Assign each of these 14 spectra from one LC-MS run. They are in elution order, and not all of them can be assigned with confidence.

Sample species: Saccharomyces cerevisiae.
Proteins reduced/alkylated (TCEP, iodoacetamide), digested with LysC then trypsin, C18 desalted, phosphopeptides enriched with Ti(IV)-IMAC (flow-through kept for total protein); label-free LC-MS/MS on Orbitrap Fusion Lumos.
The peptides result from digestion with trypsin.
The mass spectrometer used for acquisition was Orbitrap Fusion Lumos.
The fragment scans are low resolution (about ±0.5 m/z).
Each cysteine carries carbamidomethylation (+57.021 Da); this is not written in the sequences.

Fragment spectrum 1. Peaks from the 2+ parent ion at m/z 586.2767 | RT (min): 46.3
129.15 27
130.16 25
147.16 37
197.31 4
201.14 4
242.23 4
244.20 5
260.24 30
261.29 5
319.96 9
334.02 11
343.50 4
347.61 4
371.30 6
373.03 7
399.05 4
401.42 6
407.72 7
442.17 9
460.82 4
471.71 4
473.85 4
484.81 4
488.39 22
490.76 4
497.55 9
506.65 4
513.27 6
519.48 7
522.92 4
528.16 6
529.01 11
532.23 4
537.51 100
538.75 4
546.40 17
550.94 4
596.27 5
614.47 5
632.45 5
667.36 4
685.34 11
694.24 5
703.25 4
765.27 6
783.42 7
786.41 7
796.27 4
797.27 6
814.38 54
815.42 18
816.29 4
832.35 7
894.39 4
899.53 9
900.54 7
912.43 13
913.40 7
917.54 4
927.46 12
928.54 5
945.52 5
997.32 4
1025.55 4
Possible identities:
* RSES[Phospho]ATAEIK (98%)
Peak assignments: a1 or y1-H2O at 129.15 | y1 at 147.16 | y2-H2O at 242.23 | b2 at 244.20 | y2 at 260.24 | y3-H2O at 371.30 | b8-H3PO4^2 at 407.72 | b4-H3PO4 at 442.17 | b5-H3PO4 at 513.27 | precursor-H3PO4^2 at 537.51 | y6 at 632.45 | b7-H3PO4 at 685.34 | b6-H2O at 694.24 | b7-H2O at 765.27 | b7 at 783.42 | b8-H3PO4 at 814.38 | b8-H3PO4+i at 815.42 | b8-H2O at 894.39 | b8 at 912.43 | b8+i at 913.40 | y9-H3PO4 at 917.54 | b9-H3PO4 at 927.46 | b9 at 1025.55

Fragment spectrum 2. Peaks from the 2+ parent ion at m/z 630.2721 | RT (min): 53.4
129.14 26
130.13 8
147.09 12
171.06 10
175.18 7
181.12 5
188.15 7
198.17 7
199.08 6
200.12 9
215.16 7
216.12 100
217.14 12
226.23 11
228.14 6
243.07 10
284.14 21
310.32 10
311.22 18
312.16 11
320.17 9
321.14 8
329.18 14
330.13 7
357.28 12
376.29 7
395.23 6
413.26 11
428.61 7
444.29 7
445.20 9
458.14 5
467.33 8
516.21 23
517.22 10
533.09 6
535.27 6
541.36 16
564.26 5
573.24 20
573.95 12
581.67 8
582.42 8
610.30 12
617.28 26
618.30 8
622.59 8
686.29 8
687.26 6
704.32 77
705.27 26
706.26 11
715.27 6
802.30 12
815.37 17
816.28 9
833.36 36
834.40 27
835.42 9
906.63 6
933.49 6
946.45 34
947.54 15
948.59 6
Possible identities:
* TNLESTAS[Phospho]NSR (80%)
* TNLESTASNS[Phospho]R (15%)
Peak assignments under the best match: y1 at 175.18 | a2 at 188.15 | b2-H2O at 198.17 | b2 at 216.12 | b3-H2O at 311.22 | b3 at 329.18 | y3 at 376.29 | y4-H3PO4 at 445.20 | b4 at 458.14 | y5-H3PO4 at 516.21 | y5-H3PO4+i at 517.22 | y6-H3PO4 at 617.28 | y7-H3PO4 at 704.32 | y7-H3PO4+i at 705.27 | y6 at 715.27 | y7 at 802.30 | y8-H3PO4 at 833.36 | y9-H3PO4 at 946.45 | y9-H3PO4+i at 947.54

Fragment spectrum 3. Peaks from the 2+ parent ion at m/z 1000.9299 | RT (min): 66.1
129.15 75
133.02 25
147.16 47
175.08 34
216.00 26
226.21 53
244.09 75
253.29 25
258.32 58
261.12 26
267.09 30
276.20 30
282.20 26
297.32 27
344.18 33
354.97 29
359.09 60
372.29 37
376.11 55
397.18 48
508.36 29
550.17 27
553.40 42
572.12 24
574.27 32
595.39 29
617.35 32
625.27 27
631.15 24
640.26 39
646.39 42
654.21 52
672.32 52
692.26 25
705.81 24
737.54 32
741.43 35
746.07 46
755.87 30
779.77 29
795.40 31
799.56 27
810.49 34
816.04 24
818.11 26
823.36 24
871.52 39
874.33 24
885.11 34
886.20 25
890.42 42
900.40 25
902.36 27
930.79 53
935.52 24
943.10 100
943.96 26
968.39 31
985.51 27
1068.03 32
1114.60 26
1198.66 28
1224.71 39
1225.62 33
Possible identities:
* DQDQSSPKVEVTS[Phospho]EDEK (75%)
* DQDQSSPKVEVT[Phospho]SEDEK (20%)
Peak assignments under the best match: y1-H2O at 129.15 | y1 at 147.16 | a2 at 216.00 | b2 at 244.09 | y2 at 276.20 | b3 at 359.09 | b5 at 574.27 | b13-H3PO4^2 at 692.26 | b13^2 or b7-NH3 at 741.43 | b9 at 985.51 | b10 at 1114.60

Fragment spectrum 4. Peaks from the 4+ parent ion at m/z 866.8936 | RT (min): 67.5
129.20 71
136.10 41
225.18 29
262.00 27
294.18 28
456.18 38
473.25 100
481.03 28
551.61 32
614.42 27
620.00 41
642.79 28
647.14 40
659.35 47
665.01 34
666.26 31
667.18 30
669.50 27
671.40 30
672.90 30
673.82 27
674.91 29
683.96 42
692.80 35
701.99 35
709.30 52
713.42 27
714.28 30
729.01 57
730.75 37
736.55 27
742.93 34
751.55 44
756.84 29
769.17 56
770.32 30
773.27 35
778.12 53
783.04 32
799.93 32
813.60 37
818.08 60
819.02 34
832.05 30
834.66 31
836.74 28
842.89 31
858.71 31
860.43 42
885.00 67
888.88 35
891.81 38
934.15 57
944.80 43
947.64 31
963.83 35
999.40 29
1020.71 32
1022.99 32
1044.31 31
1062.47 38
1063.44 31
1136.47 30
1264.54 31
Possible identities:
* SHS[Phospho]HSAATRPTLNNINNTGM[Oxidation]TTTTSNGEPNSR (60%)
* S[Phospho]HSHSAATRPTLNNINNTGM[Oxidation]TTTTSNGEPNSR (15%)
* SHSHS[Phospho]AATRPTLNNINNTGM[Oxidation]TTTTSNGEPNSR (10%)
* SHSHSAAT[Phospho]RPTLNNINNTGM[Oxidation]TTTTSNGEPNSR (5%)
Peak assignments under the best match: b2 at 225.18 | y2 at 262.00 | b3-H3PO4 at 294.18 | y4 at 473.25 | y6 at 659.35 | b14-H3PO4^2 at 729.01 | y7 at 773.27 | b14^2 at 778.12 | b24-H3PO4^3 at 836.74 | y8 at 860.43 | b16^2 at 891.81 | b18^2 at 999.40 | y10 at 1062.47 | y10+i at 1063.44 | y12 at 1264.54

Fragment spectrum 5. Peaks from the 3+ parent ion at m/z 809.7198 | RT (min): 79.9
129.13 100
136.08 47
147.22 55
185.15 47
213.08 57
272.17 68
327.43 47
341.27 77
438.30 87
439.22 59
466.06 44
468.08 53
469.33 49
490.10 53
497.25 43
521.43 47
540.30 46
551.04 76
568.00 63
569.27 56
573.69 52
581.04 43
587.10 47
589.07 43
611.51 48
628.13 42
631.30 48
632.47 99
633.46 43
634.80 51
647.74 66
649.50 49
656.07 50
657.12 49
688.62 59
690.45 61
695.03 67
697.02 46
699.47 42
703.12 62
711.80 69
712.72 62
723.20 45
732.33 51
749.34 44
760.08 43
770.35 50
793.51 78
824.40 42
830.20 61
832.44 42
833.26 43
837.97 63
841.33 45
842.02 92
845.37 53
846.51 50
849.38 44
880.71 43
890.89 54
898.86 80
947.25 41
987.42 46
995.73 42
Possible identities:
* NNRNSPFHT[Phospho]NEQYIPPPPPK (40%)
* NNRNS[Phospho]PFHTNEQYIPPPPPK (30%)
* NNRNSPFHTNEQY[Phospho]IPPPPPK (25%)
Peak assignments under the best match: immonium Y at 136.08 | y1 at 147.22 | y3 at 341.27 | y4 at 438.30 | y6 at 632.47 | y6+i at 633.46 | b13^2 at 842.02 | b15^2 at 947.25 | b16^2 at 995.73

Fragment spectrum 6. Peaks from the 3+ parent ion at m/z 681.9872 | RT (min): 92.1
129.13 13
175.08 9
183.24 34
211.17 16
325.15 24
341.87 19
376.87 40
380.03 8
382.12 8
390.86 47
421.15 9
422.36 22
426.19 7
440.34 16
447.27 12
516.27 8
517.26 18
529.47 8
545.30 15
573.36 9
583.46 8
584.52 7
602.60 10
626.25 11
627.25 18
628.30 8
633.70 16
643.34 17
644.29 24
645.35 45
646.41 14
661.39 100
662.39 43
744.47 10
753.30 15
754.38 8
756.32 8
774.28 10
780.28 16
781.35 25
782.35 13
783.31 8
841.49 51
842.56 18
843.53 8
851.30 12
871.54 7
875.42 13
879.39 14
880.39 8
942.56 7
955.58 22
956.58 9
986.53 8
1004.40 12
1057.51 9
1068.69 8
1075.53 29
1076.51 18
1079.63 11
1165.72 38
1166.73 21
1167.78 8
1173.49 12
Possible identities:
* KLFGTNPIAETEES[Phospho]GNEK (85%)
* KLFGTNPIAET[Phospho]EESGNEK (15%)
Peak assignments under the best match: y1-H2O at 129.13 | b7^2 at 380.03 | y4 at 447.27 | y5-H3PO4 at 516.27 | b6-H2O or y12-H3PO4^2 at 643.34 | y6-H3PO4 at 645.35 | y6-H3PO4+i at 646.41 | b6 at 661.39 | b6+i at 662.39 | y7-H3PO4 at 774.28 | b8 at 871.54 | y8-H3PO4 at 875.42 | b9 at 942.56 | y9-H3PO4 at 1004.40 | y10-H3PO4 at 1075.53 | y10-H3PO4+i at 1076.51 | y10 at 1173.49

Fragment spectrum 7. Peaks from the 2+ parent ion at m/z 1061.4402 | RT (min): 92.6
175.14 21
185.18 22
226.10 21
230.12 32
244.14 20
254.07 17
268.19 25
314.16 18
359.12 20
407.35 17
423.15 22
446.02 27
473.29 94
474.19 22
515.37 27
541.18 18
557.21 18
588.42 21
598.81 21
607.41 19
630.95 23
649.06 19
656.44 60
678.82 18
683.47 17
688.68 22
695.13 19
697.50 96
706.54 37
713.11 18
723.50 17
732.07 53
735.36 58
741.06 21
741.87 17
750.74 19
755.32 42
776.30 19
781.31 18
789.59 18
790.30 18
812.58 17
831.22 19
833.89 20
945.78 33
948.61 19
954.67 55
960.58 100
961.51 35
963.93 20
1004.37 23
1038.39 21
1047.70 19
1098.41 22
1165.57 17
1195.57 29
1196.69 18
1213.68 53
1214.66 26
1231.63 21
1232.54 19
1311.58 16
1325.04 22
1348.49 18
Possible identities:
* NDESPST[Phospho]PSS[Phospho]PKFDQGLR (55%)
* NDESPST[Phospho]PS[Phospho]SPKFDQGLR (30%)
* NDESPS[Phospho]TPSS[Phospho]PKFDQGLR (10%)
Peak assignments under the best match: y1 at 175.14 | b2 at 230.12 | b3 at 359.12 | y4 at 473.29 | y4+i at 474.19 | y9-H3PO4^2 or a5 at 515.37 | y5 at 588.42 | y11^2 at 656.44 | y6 at 735.36 | b14-H3PO4^2 at 776.30 | y8 at 960.58 | y8+i at 961.51 | y17^2 at 1004.37 | y11-H3PO4 at 1213.68 | y11 at 1311.58

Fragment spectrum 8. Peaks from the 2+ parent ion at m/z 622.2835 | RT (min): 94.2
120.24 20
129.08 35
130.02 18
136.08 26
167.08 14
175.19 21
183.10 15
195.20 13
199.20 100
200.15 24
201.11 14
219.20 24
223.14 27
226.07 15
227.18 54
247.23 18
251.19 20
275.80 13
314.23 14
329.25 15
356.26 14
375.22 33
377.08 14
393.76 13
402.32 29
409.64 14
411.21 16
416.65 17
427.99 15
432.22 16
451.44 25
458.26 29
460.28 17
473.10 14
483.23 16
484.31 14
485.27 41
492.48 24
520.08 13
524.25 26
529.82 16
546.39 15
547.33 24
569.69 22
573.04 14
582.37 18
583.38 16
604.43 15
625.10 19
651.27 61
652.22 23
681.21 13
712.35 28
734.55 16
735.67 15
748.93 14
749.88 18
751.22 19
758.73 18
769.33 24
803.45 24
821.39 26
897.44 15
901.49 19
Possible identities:
* LLST[Phospho]PS[Phospho]PVNR (95%)
Peak assignments: y1 at 175.19 | a2 at 199.20 | b2 at 227.18 | b3 at 314.23 | y6^2 at 375.22 | y4 at 485.27 | y6-H3PO4 at 651.27

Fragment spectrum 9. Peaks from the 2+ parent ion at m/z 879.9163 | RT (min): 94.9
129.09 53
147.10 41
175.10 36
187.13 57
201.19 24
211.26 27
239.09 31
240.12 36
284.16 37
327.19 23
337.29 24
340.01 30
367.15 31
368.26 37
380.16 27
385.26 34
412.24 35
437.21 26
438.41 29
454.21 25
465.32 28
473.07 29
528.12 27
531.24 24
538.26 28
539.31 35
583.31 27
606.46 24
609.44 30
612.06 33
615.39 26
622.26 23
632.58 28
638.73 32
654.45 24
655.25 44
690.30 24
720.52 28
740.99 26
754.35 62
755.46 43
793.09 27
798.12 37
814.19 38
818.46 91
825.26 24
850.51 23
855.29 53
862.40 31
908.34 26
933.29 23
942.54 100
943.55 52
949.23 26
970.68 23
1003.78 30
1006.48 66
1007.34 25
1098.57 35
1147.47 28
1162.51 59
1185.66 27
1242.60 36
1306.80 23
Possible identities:
* T[Phospho]ISAGSGVSTPTM[Oxidation]ALNR (60%)
* TIS[Phospho]AGSGVSTPTM[Oxidation]ALNR (35%)
Peak assignments under the best match: y1 at 175.10 | b3-H3PO4 at 284.16 | b5-H3PO4 at 412.24 | y4 at 473.07 | b8-H3PO4 at 655.25 | y7 at 818.46 | y9 at 1006.48 | y9+i at 1007.34 | y11 at 1162.51 | y13 at 1306.80

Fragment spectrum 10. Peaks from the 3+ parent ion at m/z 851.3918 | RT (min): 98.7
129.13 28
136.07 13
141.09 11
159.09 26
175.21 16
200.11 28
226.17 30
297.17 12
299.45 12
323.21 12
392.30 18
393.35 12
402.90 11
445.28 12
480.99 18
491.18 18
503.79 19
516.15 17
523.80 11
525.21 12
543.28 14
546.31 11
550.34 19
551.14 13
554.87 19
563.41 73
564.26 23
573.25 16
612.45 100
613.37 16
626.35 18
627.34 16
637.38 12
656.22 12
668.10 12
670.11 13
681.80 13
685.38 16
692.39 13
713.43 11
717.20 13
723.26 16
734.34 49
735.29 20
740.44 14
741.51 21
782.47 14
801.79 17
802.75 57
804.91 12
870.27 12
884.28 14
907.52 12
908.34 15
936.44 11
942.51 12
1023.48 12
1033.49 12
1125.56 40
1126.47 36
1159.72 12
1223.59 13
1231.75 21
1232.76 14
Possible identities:
* APKPPSYPS[Phospho]PVQPPQS[Phospho]PSFNNR (90%)
* APKPPS[Phospho]YPSPVQPPQS[Phospho]PSFNNR (5%)
Peak assignments under the best match: immonium Y at 136.07 | a2 at 141.09 | y1 at 175.21 | b3 at 297.17 | b5 at 491.18 | y4 at 550.34 | y10-H3PO4^2 at 563.41 | y10^2 at 612.45 | y5 at 637.38 | b14-H3PO4^2 or a7 at 713.43 | y6 at 734.34 | y6+i at 735.29 | b7 at 741.51 | y7-NH3 at 884.28 | b9-H3PO4 at 907.52 | y10-H3PO4 at 1125.56 | y10 at 1223.59

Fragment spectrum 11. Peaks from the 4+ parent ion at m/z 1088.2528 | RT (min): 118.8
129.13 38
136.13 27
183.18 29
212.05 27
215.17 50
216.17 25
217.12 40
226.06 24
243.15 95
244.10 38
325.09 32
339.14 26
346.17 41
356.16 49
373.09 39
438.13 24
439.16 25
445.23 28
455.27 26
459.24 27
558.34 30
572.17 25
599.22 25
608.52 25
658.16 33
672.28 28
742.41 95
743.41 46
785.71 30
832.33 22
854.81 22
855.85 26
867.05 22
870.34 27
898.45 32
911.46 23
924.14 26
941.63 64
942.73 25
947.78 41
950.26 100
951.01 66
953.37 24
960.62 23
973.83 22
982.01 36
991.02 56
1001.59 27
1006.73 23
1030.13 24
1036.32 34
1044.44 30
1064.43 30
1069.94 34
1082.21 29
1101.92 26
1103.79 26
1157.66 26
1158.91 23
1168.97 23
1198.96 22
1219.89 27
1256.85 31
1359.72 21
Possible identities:
* ELIVSEEIPINSS[Phospho]EQES[Phospho]DYEPNNETSVLSSKPGSKPEK (15%)
* ELIVSEEIPINS[Phospho]SEQES[Phospho]DYEPNNETSVLSSKPGSKPEK (15%)
* ELIVSEEIPINS[Phospho]S[Phospho]EQESDYEPNNETSVLSSKPGSKPEK (10%)
* ELIVSEEIPINSSEQES[Phospho]DY[Phospho]EPNNETSVLSSKPGSKPEK (5%)
* other (55%)
Peak assignments under the best match: y1-H2O at 129.13 | immonium Y at 136.13 | a2 at 215.17 | b2 at 243.15 | b3 at 356.16 | y3 at 373.09 | b4 at 455.27 | y7 at 742.41 | y7+i at 743.41 | y8 at 870.34 | y18^2 at 950.26 | y10 at 1044.44 | y11 at 1157.66 | y12 at 1256.85

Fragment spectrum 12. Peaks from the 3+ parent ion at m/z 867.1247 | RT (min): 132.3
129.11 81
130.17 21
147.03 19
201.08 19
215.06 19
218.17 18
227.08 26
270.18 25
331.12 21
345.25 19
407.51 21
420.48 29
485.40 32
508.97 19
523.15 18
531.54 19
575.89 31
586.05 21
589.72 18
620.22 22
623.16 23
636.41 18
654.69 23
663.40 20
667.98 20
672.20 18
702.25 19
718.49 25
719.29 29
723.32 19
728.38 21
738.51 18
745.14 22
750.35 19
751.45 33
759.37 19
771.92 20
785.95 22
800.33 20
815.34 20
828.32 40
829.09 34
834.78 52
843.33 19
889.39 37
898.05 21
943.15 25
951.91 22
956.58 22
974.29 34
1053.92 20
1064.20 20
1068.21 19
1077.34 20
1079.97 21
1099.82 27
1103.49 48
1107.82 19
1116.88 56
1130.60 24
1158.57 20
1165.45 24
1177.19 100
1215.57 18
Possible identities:
* GVIPERAPS[Phospho]PTAKLEEALEEAIAK (90%)
* GVIPERAPSPT[Phospho]AKLEEALEEAIAK (10%)
Peak assignments under the best match: a2 or y1-H2O at 129.11 | y1 at 147.03 | y2-NH3 at 201.08 | y2 at 218.17 | b3 at 270.18 | y3 at 331.12 | y5 at 531.54 | y19^3 at 702.25 | b7 at 723.32 | y22^3 at 815.34 | precursor-H3PO4^3 at 834.78 | b9-H3PO4 at 889.39 | y9-NH3 at 956.58 | y18^2 at 974.29 | y20-H3PO4^2 at 1068.21 | b20^2 at 1099.82 | y20^2 or y21-H3PO4^2 at 1116.88 | b12-H3PO4 at 1158.57 | y21^2 at 1165.45 | y11 at 1215.57

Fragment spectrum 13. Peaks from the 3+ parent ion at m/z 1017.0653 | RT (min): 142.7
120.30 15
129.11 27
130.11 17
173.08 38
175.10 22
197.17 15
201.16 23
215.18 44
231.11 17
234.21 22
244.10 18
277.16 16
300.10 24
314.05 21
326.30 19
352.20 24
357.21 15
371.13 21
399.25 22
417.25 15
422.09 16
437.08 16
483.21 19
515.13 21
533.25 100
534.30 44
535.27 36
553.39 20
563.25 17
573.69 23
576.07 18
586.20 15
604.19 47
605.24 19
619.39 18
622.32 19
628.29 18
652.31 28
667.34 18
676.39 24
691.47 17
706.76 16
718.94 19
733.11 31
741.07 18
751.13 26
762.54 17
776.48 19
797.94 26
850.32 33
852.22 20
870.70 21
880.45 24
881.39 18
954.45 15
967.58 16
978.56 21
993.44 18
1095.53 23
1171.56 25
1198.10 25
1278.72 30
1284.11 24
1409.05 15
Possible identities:
* SLDTEDDFDDCNSMT[Phospho]ETLFEAPSDSK (35%)
* SLDTEDDFDDCNSMTET[Phospho]LFEAPSDSK (35%)
* SLDTEDDFDDCNS[Phospho]MTETLFEAPSDSK (20%)
Peak assignments under the best match: immonium F at 120.30 | y1-H2O at 129.11 | a2 at 173.08 | y3^2 at 175.10 | b2 at 201.16 | y2 at 234.21 | b4-H2O at 399.25 | b4 at 417.25 | y5 at 533.25 | y5+i at 534.30 | y6-H2O at 586.20 | y6 at 604.19 | y6+i at 605.24 | y7 at 733.11 | b7 at 776.48 | y8 at 880.45 | b16^2 at 978.56 | y9 at 993.44

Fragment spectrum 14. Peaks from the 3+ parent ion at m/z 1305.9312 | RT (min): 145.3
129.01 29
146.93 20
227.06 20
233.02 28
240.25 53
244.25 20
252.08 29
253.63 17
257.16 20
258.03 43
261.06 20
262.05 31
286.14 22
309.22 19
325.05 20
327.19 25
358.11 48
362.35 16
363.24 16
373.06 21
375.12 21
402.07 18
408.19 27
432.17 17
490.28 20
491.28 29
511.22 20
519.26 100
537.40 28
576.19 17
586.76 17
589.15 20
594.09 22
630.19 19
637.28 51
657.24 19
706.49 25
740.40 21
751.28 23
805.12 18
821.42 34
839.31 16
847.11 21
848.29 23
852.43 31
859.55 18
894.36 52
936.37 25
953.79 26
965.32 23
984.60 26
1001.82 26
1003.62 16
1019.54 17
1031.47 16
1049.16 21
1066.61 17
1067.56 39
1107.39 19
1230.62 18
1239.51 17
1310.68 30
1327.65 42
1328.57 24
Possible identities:
* EKS[Phospho]PIPEMPSWFSSTASQQLYNPYNTTNFVEDK (90%)
* EKSPIPEMPS[Phospho]WFSSTASQQLYNPYNTTNFVEDK (5%)
Peak assignments under the best match: y1 at 146.93 | b2-H2O at 240.25 | b2 at 258.03 | y2 at 262.05 | b3-H3PO4 at 327.19 | b3-NH3 at 408.19 | y4 at 490.28 | b5-H3PO4 at 537.40 | y5 at 637.28 | b12-H3PO4^2 at 706.49 | y6 at 751.28 | y7 at 852.43 | y14^2 at 859.55 | b8-H3PO4 at 894.36 | y8-NH3 at 936.37 | y17^2 at 1031.47 | y18^2 at 1066.61 | y9 at 1067.56 | y10 at 1230.62 | y11-NH3 at 1310.68 | y11 at 1327.65 | y11+i at 1328.57